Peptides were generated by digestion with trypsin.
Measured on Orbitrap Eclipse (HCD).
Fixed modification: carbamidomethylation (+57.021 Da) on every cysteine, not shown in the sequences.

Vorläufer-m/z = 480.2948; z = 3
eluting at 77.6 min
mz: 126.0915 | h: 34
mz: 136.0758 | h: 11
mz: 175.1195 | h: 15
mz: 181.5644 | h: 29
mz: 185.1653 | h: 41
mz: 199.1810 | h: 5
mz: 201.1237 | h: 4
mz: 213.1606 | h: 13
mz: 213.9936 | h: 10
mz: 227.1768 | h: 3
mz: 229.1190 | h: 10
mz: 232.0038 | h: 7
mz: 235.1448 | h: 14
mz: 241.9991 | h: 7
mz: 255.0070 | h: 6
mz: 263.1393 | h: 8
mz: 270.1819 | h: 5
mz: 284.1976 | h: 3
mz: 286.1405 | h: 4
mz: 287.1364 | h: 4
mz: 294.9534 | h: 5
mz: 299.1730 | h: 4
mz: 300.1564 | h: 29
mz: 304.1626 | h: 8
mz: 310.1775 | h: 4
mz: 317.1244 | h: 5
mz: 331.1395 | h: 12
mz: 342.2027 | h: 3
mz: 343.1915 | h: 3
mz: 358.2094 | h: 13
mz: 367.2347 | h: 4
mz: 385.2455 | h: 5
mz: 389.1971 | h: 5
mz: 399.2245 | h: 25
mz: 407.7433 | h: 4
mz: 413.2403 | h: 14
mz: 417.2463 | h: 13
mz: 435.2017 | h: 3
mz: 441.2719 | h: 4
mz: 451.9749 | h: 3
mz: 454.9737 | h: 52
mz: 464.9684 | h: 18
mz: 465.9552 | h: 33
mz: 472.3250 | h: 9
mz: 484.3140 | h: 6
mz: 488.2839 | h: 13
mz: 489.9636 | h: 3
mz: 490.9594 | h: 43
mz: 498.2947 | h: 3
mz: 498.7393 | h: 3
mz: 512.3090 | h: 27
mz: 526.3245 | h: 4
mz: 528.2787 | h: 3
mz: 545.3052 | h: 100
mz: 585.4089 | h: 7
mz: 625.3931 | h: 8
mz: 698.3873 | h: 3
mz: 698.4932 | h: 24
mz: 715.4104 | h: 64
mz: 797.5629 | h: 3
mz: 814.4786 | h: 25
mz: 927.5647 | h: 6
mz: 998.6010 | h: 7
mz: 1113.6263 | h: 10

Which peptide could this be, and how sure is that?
{"VIIDALVK(ac)GAIER": "99%"}

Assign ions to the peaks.
y1 175.1195, y2 304.1626, y3 417.2463, y4 488.2839, y5 545.3052, y6 715.4104, y6(2+) 358.2094, y7 814.4786, y7(2+) 407.7433, y8 927.5647, y9 998.6010, y10 1113.6263, b2 213.1606, b4 441.2719, b5 512.3090, b6 625.3931, y2-NH3 287.1364, y5-NH3 528.2787, y6-NH3 698.3873, a2 185.1653, a5 484.3140, int II-CO 199.1810, int ID-CO 201.1237, int II 227.1768, int ID 229.1190, int VK(ac) 270.1819, int ALV 284.1976, int K(ac)GA 299.1730, int IDA 300.1564, int IID 342.2027, int DALV 399.2245, int IIDA 413.2403, Imm-K(ac)-NH3 126.0915

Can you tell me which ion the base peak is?
The annotation at m/z 545.3052 is y5, which stands for the last 5 residues (GAIER), charge 1+.